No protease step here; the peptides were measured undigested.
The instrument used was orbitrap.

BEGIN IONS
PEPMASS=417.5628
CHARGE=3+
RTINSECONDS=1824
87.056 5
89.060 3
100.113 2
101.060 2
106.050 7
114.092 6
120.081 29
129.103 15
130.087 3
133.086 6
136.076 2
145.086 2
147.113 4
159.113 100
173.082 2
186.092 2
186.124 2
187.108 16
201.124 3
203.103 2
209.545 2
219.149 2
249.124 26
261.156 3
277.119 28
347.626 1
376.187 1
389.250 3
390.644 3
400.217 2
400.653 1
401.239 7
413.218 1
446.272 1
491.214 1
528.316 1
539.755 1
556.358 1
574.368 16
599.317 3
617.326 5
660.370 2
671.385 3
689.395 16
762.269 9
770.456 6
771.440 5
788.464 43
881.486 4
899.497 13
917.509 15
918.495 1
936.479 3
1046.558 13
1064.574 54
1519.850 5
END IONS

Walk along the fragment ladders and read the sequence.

Precursor m/z 417.5628, charge 3+, neutral mass 1249.667 Da.

Series: y; read from: C-terminus; start: water plus a proton (19.018):
y1 147.113: +128.095 = K
y2 261.156: +114.043 = N
y3 389.250: +128.094 = K
y5 574.368: +185.118 = a gap, perhaps G + K
y6 689.395: +115.027 = D
y7 788.464: +99.069 = V
y8 917.509: +129.045 = E
y9 1064.574: +147.065 = F
From the final y ion to the full peptide (MH+): 186.10 = a gap, perhaps S + V

Putting the steps together: [186.10]FEVD[185.118]KNK. This is not a full sequence.

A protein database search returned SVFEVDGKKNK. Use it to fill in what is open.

SV weighs 186.100, for the gap of 186.10.
GK weighs 185.116, for the gap of 185.118.
The peptide's calculated mass is 1249.667 Da.

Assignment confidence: 99%
Annotated peaks: 147.113 is y1 | 261.156 is y2 | 389.250 is y3 | 574.368 is y5 | 689.395 is y6 | 788.464 is y7 | 917.509 is y8 | 1064.574 is y9 | 187.108 is b2 | 129.103 is y1-H2O | 130.087 is y1-NH3 | 671.385 is y6-H2O | 770.456 is y7-H2O | 771.440 is y7-NH3 | 899.497 is y8-H2O | 1046.558 is y9-H2O | 159.113 is a2 | 186.124 is internal GK | 249.124 is internal FE-CO | 277.119 is internal FE | 376.187 is internal VFE | 400.217 is internal VDGK | 491.214 is internal FEVD | 87.056 is imm(N) | 120.081 is imm(F)